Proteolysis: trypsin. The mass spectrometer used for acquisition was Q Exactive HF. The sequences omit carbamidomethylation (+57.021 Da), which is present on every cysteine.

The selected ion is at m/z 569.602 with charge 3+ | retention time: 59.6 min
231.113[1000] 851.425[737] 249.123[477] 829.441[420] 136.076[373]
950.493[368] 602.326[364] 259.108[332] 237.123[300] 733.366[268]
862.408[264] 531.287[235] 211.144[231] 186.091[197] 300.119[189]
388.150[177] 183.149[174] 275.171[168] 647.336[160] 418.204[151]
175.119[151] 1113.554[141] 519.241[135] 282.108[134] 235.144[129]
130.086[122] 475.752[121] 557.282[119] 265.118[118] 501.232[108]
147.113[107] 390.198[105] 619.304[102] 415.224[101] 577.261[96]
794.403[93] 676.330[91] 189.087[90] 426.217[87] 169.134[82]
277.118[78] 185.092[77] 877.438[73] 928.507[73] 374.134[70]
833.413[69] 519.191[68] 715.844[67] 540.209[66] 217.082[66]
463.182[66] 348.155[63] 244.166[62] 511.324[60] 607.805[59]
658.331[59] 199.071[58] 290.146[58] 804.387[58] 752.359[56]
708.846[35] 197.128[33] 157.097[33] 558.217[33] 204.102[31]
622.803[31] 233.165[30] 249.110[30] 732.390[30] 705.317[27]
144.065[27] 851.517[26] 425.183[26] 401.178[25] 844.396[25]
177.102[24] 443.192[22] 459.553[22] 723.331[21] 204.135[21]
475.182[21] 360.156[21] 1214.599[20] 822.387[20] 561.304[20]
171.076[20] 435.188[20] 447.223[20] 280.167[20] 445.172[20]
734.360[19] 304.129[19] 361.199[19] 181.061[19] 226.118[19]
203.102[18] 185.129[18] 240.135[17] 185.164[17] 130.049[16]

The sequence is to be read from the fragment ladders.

The neutral mass is 1705.784 Da for the 3+ precursor at m/z 569.602.

Reading from the C-terminal end, the y series starts at water plus a proton (19.018):
y1 147.113: +128.095 = K
y ion 275.171: +128.058 = a gap, perhaps Q, or A + G
y ion 390.198: +115.027 = D
y ion 519.241: +129.043 = E
y ion 647.336: +128.095 = K
y ion 794.403: +147.067 = F
y ion 851.425: +57.022 = G
y ion 950.493: +99.068 = V
y ion 1113.554: +163.061 = Y
y ion 1214.599: +101.045 = T
What remains between the final y ion and the whole peptide (MH+)? 492.19 = a gap of unknown composition

Together the steps give <gap 492.19>TYVGFKED<gap 128.058>K, with each open stretch written as its mass.

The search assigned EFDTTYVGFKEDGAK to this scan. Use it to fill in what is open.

492.19: EFDT, 492.186 by calculation
128.058: GA, 128.059 by calculation
The peptide's calculated mass is 1705.784 Da.

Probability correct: 99%
Marked peaks: {"851.43": "y8", "249.12": "a2", "136.08": "imm Y", "950.49": "y9", "259.11": "b2-H2O", "275.17": "y3", "647.34": "y6", "1113.55": "y10", "519.24": "y5", "130.09": "y1-NH3", "475.75": "y9++", "557.28": "y10++", "501.23": "y5-H2O", "147.11": "y1", "390.20": "y4", "794.40": "y7", "426.22": "y8++", "277.12": "b2", "374.13": "b3-H2O", "833.41": "y8-H2O", "715.84": "y13++", "607.81": "y11++", "658.33": "y12++", "475.18": "b4-H2O", "1214.60": "y11"}
Likely co-fragmented peptide: EFEMALQDR [z=2] - y1 175.12, y2 290.15, y3 418.20, y4 531.29, y5 602.33, y6 733.37, y7 862.41